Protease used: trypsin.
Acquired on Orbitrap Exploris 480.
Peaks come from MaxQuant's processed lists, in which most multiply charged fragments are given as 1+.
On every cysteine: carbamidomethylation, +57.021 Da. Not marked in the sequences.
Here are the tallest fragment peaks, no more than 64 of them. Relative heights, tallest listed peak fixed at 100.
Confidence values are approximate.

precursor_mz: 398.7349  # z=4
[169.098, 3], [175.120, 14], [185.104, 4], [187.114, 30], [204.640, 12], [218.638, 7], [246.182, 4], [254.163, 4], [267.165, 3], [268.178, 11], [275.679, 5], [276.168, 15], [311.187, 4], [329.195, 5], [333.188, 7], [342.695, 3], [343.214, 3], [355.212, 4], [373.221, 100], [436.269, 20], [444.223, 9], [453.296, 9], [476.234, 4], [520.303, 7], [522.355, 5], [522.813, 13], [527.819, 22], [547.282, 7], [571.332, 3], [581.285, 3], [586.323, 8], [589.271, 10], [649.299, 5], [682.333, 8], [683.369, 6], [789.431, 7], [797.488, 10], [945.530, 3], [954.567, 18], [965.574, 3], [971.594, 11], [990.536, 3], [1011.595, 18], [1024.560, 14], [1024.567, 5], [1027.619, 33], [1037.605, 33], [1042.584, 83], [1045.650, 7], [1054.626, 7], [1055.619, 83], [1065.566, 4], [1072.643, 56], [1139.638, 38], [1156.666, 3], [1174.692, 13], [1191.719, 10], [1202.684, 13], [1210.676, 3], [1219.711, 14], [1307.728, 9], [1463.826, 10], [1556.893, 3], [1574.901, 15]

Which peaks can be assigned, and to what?
y1 = 175.120; y2 = 276.168; y3 = 373.221; y3 2+ = 187.114; y7 = 789.431; y8 = 945.530; y9 = 1042.584; y10 = 1139.638; y11 = 1210.676; y12 = 1307.728; y13 = 1463.826; b4 = 453.296; b5 2+ = 275.679; b9 = 971.594; b10 = 1072.643; b11 = 1219.711; y3-H2O = 355.212; y9-H2O = 1024.567; b2-NH3 = 268.178; b4-NH3 = 436.269; b4-NH3 2+ = 218.638; b5-NH3 2+ = 267.165; b9-NH3 = 954.567; b10-H2O = 1054.626; b10-NH3 = 1055.619; b10-H2O 2+ = 527.819; b11-NH3 = 1202.684; a11 = 1191.719; internal PA = 169.098; internal RP = 254.163

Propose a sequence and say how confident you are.
#1 KRPAPPRPATFPTR | 99%